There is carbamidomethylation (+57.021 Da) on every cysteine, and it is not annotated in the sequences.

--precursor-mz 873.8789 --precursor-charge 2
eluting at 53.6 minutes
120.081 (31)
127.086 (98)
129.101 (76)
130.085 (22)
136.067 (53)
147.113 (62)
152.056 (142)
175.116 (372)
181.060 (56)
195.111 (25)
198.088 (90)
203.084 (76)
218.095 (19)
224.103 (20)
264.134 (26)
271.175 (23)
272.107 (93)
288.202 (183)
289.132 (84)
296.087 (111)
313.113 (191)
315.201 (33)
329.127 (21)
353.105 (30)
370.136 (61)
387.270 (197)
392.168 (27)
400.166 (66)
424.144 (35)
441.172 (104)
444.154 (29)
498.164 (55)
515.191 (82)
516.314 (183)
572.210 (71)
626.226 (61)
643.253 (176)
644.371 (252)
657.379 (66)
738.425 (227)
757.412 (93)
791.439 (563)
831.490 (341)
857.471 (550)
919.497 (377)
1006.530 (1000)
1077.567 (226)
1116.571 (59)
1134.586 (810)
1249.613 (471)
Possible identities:
  AMS[Phospho]QDGASQFQEVIR	0.99
Calculated monoisotopic mass: 1745.7444 Da | Bonds covered: 12 of 14 | Precursor neutral mass: 1745.743 Da
Assigned peaks: F immonium (120.081) | y(1) (175.116) | b(2) (203.084) | y(2)-NH3 (271.175) | b(3)-H3PO4 (272.107) | y(2) (288.202) | y(3) (387.270) | b(4)-H3PO4 (400.166) | b(5)-H3PO4 (515.191) | y(4) (516.314) | b(6)-H3PO4 (572.210) | b(7)-H3PO4 (643.253) | y(5) (644.371) | y(6) (791.439) | y(7) (919.497) | y(8) (1006.530) | y(9) (1077.567) | y(10)-H2O (1116.571) | y(10) (1134.586) | y(11) (1249.613)

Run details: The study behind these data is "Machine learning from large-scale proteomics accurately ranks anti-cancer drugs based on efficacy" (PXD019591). The sample material stems from Homo sapiens. Sample details: material: cancer cell line. The protease used was trypsin. Data were collected on Q Exactive Plus.